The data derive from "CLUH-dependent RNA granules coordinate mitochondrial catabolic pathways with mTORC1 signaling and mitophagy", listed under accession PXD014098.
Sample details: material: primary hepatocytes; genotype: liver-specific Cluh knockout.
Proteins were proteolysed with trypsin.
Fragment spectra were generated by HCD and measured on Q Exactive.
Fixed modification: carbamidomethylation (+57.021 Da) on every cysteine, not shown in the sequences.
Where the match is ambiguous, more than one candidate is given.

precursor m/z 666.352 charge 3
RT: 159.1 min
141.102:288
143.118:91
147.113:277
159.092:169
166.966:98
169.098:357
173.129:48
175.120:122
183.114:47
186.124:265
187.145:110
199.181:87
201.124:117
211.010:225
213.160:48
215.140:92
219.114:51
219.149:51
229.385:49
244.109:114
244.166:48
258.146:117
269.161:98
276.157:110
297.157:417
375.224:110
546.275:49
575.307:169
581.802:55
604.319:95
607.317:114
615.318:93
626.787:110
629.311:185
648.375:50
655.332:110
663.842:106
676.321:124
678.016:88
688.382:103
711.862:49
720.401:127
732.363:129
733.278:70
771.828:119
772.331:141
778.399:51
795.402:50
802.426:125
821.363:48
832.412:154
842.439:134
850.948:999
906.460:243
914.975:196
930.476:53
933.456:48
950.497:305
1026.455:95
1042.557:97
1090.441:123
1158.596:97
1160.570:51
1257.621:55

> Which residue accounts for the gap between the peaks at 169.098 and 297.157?
The spacing comes out at 128.059. That corresponds to glutamine (Q), residue mass 128.059.

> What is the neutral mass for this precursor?
1996.034 Da, from (m/z − 1.00728) × 3.

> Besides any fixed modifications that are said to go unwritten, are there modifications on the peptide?
No, none.

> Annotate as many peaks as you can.
141.102: a_2, 147.113: y_1, 169.098: b_2, 187.145: internal-LT-CO, 215.140: internal-LT, 219.114: internal-AF, 258.146: y_2-H2O, 269.161: a_3, 276.157: y_2, 297.157: b_3, 375.224: y_3, 546.275: b_10²⁺, 575.307: y_5, 581.802: b_11²⁺, 655.332: b_12²⁺, 688.382: y_6, 711.862: b_13²⁺, 802.426: y_14²⁺, 842.439: y_15-NH3²⁺, 850.948: y_15²⁺, 906.460: y_16-NH3²⁺, 914.975: y_16²⁺, 950.497: y_17²⁺

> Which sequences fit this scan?
- PAQPPRDLTDAFLAEVEK (99%)